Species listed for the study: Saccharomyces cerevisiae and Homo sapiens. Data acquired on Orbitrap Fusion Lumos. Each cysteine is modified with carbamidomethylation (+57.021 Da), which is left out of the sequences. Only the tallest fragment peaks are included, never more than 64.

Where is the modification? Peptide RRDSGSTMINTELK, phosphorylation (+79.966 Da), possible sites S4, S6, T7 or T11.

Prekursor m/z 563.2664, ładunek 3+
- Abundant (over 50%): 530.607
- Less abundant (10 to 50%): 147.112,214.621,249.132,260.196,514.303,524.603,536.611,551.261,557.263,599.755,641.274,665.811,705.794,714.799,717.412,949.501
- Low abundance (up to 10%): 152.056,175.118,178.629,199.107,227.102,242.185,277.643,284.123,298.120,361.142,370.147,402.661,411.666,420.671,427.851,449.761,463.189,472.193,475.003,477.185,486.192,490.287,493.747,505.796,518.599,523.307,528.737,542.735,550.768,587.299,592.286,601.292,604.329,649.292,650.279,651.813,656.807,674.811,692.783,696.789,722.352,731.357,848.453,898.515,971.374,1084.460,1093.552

The modification sits at S4, so the peptide is RRDS[+79.9663]GSTMINTELK. When tested against b4++ at 298.120 and y10 at 1093.552, the placement at S4 holds and the placement at S6 does not. The ions b6++ at 370.147, y8 at 949.501 and y10 at 1093.552 fit S4 and not T7. Take b10++ at 599.755, y6 at 717.412 and y8 at 949.501: this evidence fits S4 and not T11.

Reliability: very high, 98%
Fragment assignments:
147.112: y1
214.621: b3++
242.185: y2-H2O
249.132: b4-H3PO4++
260.196: y2
277.643: b5-H3PO4++
298.120: b4++
361.142: b6-H2O++
370.147: b6++
411.666: b7-H2O++
420.671: b7++
477.185: b8-H2O++
486.192: b8++
490.287: y4
493.747: b9-H3PO4++
530.607: prec-H3PO4+++
542.735: b9++
550.768: b10-H3PO4++
557.263: prec-H2O+++
587.299: y5-NH3
599.755: b10++
601.292: b11-H3PO4++
604.329: y5
641.274: b11-H2O++
650.279: b11++
665.811: b12-H3PO4++
705.794: b12-H2O++
714.799: b12++
717.412: y6
722.352: b13-H3PO4++
848.453: y7
949.501: y8
971.374: b8
1084.460: b9
1093.552: y10